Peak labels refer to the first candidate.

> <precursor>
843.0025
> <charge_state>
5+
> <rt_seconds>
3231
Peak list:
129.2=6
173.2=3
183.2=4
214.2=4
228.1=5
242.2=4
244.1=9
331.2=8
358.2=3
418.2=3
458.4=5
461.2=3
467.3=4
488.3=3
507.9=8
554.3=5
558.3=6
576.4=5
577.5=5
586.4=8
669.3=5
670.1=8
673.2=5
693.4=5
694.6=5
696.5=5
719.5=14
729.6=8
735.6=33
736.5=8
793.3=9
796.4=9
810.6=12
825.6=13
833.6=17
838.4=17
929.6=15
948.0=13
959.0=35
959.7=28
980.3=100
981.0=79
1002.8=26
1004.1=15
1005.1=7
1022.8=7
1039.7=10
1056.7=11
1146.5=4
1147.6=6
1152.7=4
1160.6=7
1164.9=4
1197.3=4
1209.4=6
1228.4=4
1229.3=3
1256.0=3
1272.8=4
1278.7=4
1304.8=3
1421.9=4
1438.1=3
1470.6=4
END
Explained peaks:
331.2  y3
418.2  y4
1004.1  y17++
1146.5  y20++
1228.4  y21++
1278.7  y22++
948.0  y25+++
980.3  y26+++
244.1  b2
358.2  b3
554.3  b5
669.3  b6
1160.6  b10
129.2  y1-H2O
Match: NENPVDYTVQIPPSTTYAITPM(+15.99)KRPM(+15.99)EEDGEEKSPSK 90%
Calculated monoisotopic mass: 4209.9722 Da
Mass error: +0.9 ppm
Explained intensity: 27%
Bond coverage: 13 of 36
Taxon: Homo sapiens
Neutral mass: 4209.976 Da
Stretches of unproven order: N1-E2, P4-V5, Y7-Q10, P13-T15, A18-T20, P21-K33, P35-K37

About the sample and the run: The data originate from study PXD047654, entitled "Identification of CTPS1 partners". Taxonomy: Homo sapiens. Experimental condition: strain: HEK293T; material: cells; extract: GFP-Trap immunoprecipitate, on-bead tryptic digest. Proteolytic enzyme: trypsin. Recorded with HCD fragmentation (instrument: Orbitrap Fusion). MS2 resolution: low (0.5 m/z tolerance).